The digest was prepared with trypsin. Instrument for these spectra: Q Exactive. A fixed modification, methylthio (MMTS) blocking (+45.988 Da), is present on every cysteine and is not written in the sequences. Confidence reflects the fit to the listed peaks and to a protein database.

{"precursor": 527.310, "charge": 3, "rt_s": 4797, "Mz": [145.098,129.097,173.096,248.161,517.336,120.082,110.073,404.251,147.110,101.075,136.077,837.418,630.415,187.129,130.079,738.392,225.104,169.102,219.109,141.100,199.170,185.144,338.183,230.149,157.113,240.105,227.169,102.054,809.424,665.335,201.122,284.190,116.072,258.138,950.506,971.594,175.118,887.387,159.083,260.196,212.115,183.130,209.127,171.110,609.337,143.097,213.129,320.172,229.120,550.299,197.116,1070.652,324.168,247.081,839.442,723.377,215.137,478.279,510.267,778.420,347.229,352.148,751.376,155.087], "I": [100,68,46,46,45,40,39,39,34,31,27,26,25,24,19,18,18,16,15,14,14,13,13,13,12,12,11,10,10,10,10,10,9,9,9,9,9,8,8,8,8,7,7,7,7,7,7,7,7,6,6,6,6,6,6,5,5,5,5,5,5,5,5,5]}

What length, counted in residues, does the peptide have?
The peptide is 15 residues long.

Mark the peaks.
y1 +K	147.11
y2 +T	248.16
y3 +V	347.23
y4 +G	404.25
y5 +I	517.34
y6 +I	630.42
y9 +NNL	971.59
y10 +V	1070.65
b5	510.27
b6 +V	609.34
b7 +N	723.38
b8 +N	837.42
b9 +L	950.51
y2-H2O	230.15
y2-NH3 2+	116.07
a2	145.10
a8	809.42
int LS	201.12
int LSH-H2O	320.17
int SHV	324.17
int LSH	338.18
imm H	110.07

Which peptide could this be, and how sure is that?
  TALSHVNNLIIGVTK - 99%

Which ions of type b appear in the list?
b5, b6, b7, b8 and b9.

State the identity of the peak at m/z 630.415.
m/z 630.415 is labelled y6, which refers to the last 6 residues (IIGVTK), charge 1+.

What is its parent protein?
Large ribosomal subunit protein uL6 alpha-beta domain-containing protein (KY290_030276, A0ABQ7UPS8), residues 75 to 89 (shared; other genes: 1).